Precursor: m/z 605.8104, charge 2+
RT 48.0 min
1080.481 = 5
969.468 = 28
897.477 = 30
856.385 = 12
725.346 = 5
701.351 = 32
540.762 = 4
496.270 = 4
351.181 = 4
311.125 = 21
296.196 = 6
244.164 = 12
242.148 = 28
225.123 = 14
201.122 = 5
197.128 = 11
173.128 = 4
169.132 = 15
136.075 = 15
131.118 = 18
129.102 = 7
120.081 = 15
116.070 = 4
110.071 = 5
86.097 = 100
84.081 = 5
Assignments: imm. K-NH3 at 84.081 | imm. L/I at 86.097 | imm. F at 120.081 | y1-H2O at 129.102 | b2-NH3 at 225.123 | b2 at 242.148 | y4 at 496.270 | y9-NH3^2 at 540.762 | y6 at 725.346 | y7 at 856.385 | y8 at 969.468
Matches:
- IQLMNDFTTK [0.90]
Chemical formula: C53H87N13O17S
Theoretical neutral mass: 1209.6064 Da
Cleavages seen: 4 of 9
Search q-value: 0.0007
From protein: Mediator of RNA polymerase II transcription subunit 1 (MED1, Q12321)
Location: 312-321
Organism: Saccharomyces cerevisiae
Neutral mass: 1209.606 Da

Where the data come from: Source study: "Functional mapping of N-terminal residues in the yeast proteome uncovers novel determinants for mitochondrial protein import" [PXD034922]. The sample comes from Saccharomyces cerevisiae. Sample details: strain: BY4741; material: cells; genotype: NAT3-protein A tagged; treatment: bait Nat3p (NatB); extract: IgG affinity purification of translating ribosomes (sel-TRAP). The protease used was trypsin. The peptide ions were fragmented by HCD; the mass spectrometer was Q Exactive.